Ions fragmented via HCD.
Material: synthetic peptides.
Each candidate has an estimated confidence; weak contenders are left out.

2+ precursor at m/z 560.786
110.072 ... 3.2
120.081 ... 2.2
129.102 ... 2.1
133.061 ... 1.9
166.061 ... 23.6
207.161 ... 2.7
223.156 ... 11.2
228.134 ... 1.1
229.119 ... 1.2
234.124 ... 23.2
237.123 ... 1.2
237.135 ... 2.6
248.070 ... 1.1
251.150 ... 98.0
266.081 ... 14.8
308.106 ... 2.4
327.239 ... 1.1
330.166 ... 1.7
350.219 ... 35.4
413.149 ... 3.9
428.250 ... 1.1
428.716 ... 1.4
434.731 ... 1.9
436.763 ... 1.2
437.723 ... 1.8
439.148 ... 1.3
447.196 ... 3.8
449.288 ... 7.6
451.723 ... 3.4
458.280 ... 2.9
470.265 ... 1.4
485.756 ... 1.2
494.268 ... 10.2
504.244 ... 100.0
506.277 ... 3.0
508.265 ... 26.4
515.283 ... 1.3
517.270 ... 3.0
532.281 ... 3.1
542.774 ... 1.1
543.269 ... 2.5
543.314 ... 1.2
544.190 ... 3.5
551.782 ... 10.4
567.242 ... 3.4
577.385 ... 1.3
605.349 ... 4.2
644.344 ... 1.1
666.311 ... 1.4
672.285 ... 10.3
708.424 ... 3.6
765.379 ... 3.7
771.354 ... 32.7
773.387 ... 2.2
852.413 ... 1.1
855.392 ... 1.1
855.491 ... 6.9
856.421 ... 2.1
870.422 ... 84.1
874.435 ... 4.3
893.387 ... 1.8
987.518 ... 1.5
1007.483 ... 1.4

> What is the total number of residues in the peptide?
It contains 9 residues.

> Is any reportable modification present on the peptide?
Yep: carbamidomethylation on C8.

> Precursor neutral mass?
That works out to 1119.557 Da: (m/z − 1.00728) × 2.

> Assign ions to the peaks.
y2 266.081; y3 413.149; y4 544.190; y5 672.285; y6 771.354; y7 870.422; y8 1007.483; y8^2 504.244; b2 251.150; b3 350.219; b4 449.288; b5 577.385; b6 708.424; b7 855.491; b7^2 428.250; b8^2 508.265; y2-H2O 248.070; y7-H2O 852.413; a2 223.156; parent-H2O^2 551.782; HV internal 237.135; FC[Carbamidomethyl] internal 308.106; VVK internal 327.239; MFC[Carbamidomethyl] internal 439.148; VVKM internal 458.280; VKMF internal 506.277; KMFC[Carbamidomethyl] internal 567.242; H immonium 110.072; F immonium 120.081

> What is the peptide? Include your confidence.
IHVVKMFC[Carbamidomethyl]S
Assignment confidence: 99%

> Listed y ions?
y2, y3, y4, y5, y6, y7 and y8.

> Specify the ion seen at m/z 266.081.
The peak at m/z 266.081 is assigned to y2, which represents the last 2 residues (CS), charge 1+.